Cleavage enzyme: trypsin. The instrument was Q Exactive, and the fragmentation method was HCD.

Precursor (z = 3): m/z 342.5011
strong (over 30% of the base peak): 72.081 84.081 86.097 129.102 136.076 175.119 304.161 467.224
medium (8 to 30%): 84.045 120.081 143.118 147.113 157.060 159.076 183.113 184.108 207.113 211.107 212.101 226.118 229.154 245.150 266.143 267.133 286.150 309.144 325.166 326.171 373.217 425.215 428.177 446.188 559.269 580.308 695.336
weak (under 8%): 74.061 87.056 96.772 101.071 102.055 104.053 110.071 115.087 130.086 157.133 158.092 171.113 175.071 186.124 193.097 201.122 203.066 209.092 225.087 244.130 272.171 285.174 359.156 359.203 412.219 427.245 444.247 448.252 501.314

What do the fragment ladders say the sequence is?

The 3+ precursor at m/z 342.5011 corresponds to a neutral mass of 1024.481 Da.

In the y series, reading runs from the C-terminus and begins at water plus a proton (19.018):
y1 175.119: +156.101 = R
y2 304.161: +129.042 = E
y3 467.224: +163.063 = Y
y4 580.308: +113.084 = L/I
y5 695.336: +115.028 = D
The last y ion falls 330.15 short of MH+, which corresponds to a gap of unknown composition

b series | from N-terminus | start H+ (1.007):
b2 203.066: +202.059 = a gap, perhaps A + M, or D + S
b4 446.188: +243.122 = a gap, perhaps D + K, or R + S
b5 559.269: +113.081 = L/I
Beyond the last b ion, up to the whole peptide (MH+, less water): 448.21 = a gap of unknown composition

Across the two ladders, b 203.066 to the complement of y 695.336: 128.09 = K

Partial sequence: {202.059}KDLYER. Leu and Ile weigh the same, so both are written L.

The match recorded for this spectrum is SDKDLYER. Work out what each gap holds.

SD weighs 202.059, for the gap of 202.059.
The peptide's calculated mass is 1024.483 Da.

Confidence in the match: 99%
Assignments: 84.045 -> immonium E-H2O | 84.081 -> immonium K-NH3 | 86.097 -> immonium L/I | 102.055 -> immonium E | 136.076 -> immonium Y | 158.092 -> y1-NH3 | 175.071 -> a2 | 175.119 -> y1 | 203.066 -> b2 | 244.130 -> int DK | 286.150 -> y2-H2O | 304.161 -> y2 | 359.156 -> int DKD | 412.219 -> y6^2+ | 428.177 -> b4-H2O | 446.188 -> b4 | 467.224 -> y3 | 559.269 -> b5 | 580.308 -> y4 | 695.336 -> y5